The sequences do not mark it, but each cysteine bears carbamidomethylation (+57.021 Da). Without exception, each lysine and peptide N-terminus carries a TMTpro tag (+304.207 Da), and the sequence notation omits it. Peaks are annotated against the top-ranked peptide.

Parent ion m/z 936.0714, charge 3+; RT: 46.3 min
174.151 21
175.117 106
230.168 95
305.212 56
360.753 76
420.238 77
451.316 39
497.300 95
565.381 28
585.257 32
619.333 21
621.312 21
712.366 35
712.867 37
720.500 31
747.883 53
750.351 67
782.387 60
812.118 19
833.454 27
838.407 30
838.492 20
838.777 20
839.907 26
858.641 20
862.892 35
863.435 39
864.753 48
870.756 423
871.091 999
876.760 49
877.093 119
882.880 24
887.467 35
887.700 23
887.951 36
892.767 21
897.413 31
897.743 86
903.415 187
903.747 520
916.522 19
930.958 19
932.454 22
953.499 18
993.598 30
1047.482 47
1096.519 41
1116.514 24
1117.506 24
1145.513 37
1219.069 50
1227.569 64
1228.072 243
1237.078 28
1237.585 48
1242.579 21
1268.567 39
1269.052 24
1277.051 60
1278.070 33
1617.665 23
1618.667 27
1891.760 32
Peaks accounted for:
y1 175.12
intact tag 305.21
y3++ 360.75
b1 420.24
y6++ 497.30
y8++ 619.33
b3 621.31
y10++ 712.37
y10++ M+1 712.87
y3 720.50
y11++ 747.88
b4 750.35
y12-H3PO4++ 782.39
y13-H3PO4++ 839.91
b5 863.44
prec-H3PO4+++ 903.42
prec-H3PO4+++ M+1 903.75
b6-H3PO4 932.45
y6 993.60
b7-H3PO4 1047.48
Candidates:
- DSNELS[+79.9663]DS[+79.9663]AGEEDSADLKR - confident
Formula: C95[13C]14H180N26[15N]4O51P2
Explained intensity: 34%
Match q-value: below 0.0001
Protein: ATPase MORC2 (MORC2, Q9Y6X9)
Observed mass: 2805.192 Da

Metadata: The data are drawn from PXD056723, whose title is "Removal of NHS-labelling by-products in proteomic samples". The study's record names Homo sapiens and Bos taurus. Conditions of this sample: strain: Expi293; material: cell line tryptic peptides; treatment: pooled quench conditions; extract: phosphopeptide enriched (Zr IMAC); pooled channels: Tris, hydroxylamine, methylamine quench. Proteolytic enzyme: trypsin. Acquisition: HCD on Orbitrap Ascend.